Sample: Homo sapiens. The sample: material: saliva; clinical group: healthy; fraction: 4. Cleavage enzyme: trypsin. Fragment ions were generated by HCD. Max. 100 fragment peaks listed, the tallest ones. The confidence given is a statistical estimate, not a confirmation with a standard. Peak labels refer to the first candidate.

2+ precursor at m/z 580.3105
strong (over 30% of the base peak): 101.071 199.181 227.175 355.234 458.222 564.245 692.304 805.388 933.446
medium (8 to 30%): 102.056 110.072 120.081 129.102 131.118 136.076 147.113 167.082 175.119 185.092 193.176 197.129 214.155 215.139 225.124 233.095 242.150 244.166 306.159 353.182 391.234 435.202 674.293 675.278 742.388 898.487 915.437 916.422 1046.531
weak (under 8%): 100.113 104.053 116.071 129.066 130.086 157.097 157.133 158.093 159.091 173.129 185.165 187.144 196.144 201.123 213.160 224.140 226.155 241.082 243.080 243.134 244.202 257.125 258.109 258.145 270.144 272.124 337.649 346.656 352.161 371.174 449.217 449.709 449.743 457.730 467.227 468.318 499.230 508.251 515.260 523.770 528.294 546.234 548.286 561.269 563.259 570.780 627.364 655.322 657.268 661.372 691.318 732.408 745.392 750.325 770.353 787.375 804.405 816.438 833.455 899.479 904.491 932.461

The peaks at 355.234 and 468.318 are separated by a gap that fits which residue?
The separation is 113.084, consistent with leucine or isoleucine (L/I) at residue mass 113.084.

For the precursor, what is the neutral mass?
The neutral mass is 1158.606 Da, from (m/z − 1.00728) × 2.

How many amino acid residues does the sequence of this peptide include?
9 amino acid residues.

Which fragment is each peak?
175.119 y1+ +R; 306.159 y2+ +M; 435.202 y3+ +Q[Deamidated]; 564.245 y4+ +E; 692.304 y5+ +Q; 346.656 y5++; 805.388 y6+ +L; 933.446 y7+ +Q; 467.227 y7++; 1046.531 y8+ +L; 523.770 y8++; 227.175 b2+ +LL; 355.234 b3+ +Q; 468.318 b4+ +L; 158.093 y1-NH3+; 546.234 y4-H2O+; 674.293 y5-H2O+; 675.278 y5-NH3+; 337.649 y5-H2O++; 787.375 y6-H2O+; 915.437 y7-H2O+; 916.422 y7-NH3+; 458.222 y7-H2O++; 515.260 y8-NH3++; 199.181 a2+; 214.155 int LQ-CO; 242.150 int LQ; 258.109 int QE; 101.071 Imm-Q; 102.056 Imm-E; 104.053 Imm-M

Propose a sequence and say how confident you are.
LLQLQEQ[Deamidated]MR
Estimated confidence: 99%

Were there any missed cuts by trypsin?
There are none.